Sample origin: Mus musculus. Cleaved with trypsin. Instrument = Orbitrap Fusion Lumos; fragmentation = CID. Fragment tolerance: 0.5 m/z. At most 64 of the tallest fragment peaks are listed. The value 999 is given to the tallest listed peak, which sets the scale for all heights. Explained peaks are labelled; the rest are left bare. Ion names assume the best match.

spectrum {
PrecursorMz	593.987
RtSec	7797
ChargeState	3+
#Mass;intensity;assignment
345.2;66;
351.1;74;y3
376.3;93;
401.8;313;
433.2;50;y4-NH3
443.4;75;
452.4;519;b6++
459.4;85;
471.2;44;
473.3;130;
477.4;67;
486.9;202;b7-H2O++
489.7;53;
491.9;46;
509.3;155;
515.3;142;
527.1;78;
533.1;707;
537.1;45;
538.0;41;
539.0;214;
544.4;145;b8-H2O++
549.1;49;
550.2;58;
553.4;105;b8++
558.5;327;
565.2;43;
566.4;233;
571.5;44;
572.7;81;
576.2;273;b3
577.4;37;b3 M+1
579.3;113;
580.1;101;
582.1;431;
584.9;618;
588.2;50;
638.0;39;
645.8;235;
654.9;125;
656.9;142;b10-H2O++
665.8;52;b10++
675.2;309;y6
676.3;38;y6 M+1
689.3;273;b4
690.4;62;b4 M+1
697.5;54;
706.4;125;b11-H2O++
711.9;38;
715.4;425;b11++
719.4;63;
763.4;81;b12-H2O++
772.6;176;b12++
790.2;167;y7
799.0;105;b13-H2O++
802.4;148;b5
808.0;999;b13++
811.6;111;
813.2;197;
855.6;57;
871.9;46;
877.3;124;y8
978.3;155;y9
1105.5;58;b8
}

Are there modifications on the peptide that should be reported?
Yes (a TMT 6/10/11-plex tag on the N-terminus).

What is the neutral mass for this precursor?
1778.939 Da, which is the difference m/z − 1.00728 multiplied by 3.

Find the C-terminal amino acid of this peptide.
The residue is phenylalanine (F).

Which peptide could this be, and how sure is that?
[TMT6plex]-FAQILTSDPQVNAF
Estimated confidence: confident

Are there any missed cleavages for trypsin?
There are none.

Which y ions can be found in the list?
y3, y6, y7, y8 and y9.

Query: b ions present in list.
b3, b4, b5, b6, b8, b10, b11, b12 and b13.

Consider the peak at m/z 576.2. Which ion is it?
mz=576.2; ion=b3; description=the first 3 residues (FAQ), charge 1+